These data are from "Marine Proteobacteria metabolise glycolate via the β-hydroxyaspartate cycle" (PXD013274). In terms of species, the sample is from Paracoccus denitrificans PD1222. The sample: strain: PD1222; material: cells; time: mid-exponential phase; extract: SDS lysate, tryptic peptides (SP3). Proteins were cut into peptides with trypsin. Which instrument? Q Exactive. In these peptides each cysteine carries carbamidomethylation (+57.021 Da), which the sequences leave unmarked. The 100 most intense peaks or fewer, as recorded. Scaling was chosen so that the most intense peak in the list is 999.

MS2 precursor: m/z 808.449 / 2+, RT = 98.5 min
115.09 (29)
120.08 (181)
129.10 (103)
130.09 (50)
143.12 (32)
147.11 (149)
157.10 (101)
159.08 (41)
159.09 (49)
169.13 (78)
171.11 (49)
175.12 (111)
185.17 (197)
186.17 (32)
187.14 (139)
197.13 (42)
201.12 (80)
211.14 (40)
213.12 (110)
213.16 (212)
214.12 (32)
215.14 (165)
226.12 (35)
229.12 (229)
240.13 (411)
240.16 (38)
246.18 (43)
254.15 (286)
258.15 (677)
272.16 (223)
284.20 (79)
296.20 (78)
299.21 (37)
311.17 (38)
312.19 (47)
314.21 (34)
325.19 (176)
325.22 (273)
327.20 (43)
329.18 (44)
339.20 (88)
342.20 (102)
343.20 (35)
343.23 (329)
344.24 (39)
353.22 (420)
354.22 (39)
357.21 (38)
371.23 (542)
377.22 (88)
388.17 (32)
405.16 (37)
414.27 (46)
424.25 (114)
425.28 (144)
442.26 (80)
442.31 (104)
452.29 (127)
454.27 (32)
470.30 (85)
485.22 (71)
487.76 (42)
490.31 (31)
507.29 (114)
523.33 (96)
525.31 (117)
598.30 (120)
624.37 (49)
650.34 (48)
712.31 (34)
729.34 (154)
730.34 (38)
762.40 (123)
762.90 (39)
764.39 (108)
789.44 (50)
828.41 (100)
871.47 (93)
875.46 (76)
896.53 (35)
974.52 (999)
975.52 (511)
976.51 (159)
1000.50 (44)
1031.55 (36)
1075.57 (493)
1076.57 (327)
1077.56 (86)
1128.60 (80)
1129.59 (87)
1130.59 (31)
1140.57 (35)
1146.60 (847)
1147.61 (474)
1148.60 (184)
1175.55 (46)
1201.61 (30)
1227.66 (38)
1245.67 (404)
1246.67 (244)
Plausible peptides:
* VGTLVATPLNCLMVK, 99%
PTMs: only the fixed ones | Bonds covered: 12 of 14 | Taxon: Paracoccus denitrificans | Residues the ladder does not order: V1-G2, P8-L9
Ions assigned: {"974.52": "y8", "1146.60": "y10", "258.15": "b3", "371.23": "b4", "975.52": "y8 iso1", "1075.57": "y9", "1147.61": "y10 iso1", "353.22": "b4-18", "240.13": "b3-18", "1245.67": "y11", "343.23": "a4", "1076.57": "y9 iso1", "254.15": "int GTL-18", "1246.67": "y11 iso1", "272.16": "int GTL", "213.16": "int LV", "185.17": "int LV-28", "1148.60": "y10 iso2", "325.19": "int PLN", "215.14": "int TL", "729.34": "int PLNCLM", "147.11": "y1", "187.14": "int TL-28", "452.29": "b5-18", "598.30": "int PLNCL", "764.39": "y6", "129.10": "a2", "157.10": "b2", "523.33": "b6-18", "377.22": "y3", "1129.59": "y10-17", "1077.56": "y9 iso2", "470.30": "b5", "1128.60": "y10-18", "284.20": "int LVA", "296.20": "int TLV-18", "485.22": "int PLNC", "130.09": "y1-17", "624.37": "b7-18", "171.11": "int VA", "650.34": "y5", "312.19": "int TPL", "246.18": "y2", "197.13": "int TL-18", "487.76": "y8(2+)", "159.08": "int GT", "211.14": "int PL", "344.24": "a4 iso1", "354.22": "b4-18 iso1", "1227.66": "y11-18", "730.34": "int PLNCLM iso1", "405.16": "int CLM", "314.21": "int TLV", "186.17": "int LV-28 iso1", "143.12": "int VA-28", "388.17": "int LNC", "1130.59": "y10-17 iso1", "490.31": "y4"}